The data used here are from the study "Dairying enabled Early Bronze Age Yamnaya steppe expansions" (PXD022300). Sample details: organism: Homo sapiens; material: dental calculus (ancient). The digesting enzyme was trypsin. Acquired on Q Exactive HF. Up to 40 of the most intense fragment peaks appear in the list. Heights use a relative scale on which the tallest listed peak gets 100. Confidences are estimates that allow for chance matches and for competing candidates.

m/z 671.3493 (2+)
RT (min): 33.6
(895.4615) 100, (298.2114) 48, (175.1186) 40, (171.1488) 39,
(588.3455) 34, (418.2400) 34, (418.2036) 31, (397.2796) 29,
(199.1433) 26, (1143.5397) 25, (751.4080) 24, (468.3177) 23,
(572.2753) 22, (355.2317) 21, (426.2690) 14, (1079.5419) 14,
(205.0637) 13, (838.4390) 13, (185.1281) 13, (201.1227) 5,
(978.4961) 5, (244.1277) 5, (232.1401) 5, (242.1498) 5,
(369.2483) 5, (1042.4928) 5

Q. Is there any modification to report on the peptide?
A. Reportable modification: yes; oxidation on M4.

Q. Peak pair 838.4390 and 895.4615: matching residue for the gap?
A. gap=57.0225; residue=glycine (G); residue mass=57.0215

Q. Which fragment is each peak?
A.
171.1488,a2+
175.1186,y1+
199.1433,b2+
201.1227,VT internal
205.0637,M(ox)G internal
244.1277,GVS internal
418.2400,y4+
572.2753,y11++
588.3455,y6+
751.4080,y7+
838.4390,y8+
895.4615,y9+
978.4961,y10-CH4SO+
1042.4928,y10+
1079.5419,y11-CH4SO+
1143.5397,y11+

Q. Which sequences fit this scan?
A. VVTM(ox)GSYGIGVSR
Assignment confidence: strong, 90%
Alternative assignments: -

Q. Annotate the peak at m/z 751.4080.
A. Identity of m/z 751.4080: y7+ - the last 7 residues (YGIGVSR), charge 1+.